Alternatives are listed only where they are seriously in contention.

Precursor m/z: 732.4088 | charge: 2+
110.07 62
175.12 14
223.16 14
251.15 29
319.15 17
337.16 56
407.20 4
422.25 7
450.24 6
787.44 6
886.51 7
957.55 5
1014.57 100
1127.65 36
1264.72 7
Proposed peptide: AQHLGAVNSINLAR
P(correct): 99%
PTMs: none
Formula: C62H106N22O19
Monoisotopic mass: 1462.8005 Da
Error: +1.8 ppm
Bond coverage: 7 of 13
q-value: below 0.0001
Neutral mass: 1462.803 Da
Residues whose order the peaks leave open: A1-Q2, N8-A13
Identified fragments:
110.07 62 immonium H
175.12 14 y1+
223.16 14 HL-CO internal
251.15 29 HL internal
319.15 17 b3-H2O+
337.16 56 b3+
407.20 4 unknown
422.25 7 a4+
450.24 6 b4+
787.44 6 y7+
886.51 7 y8+
957.55 5 y9+
1014.57 100 y10+
1127.65 36 y11+
1264.72 7 y12+

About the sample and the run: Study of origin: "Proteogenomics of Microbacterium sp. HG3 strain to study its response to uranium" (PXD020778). Sample origin: Microbacterium sp. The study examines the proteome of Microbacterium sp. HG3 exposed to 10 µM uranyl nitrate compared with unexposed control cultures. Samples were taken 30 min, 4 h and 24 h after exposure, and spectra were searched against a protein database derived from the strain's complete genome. The sample: strain: HG3. The sample was digested using trypsin. Spectra from Q Exactive HF.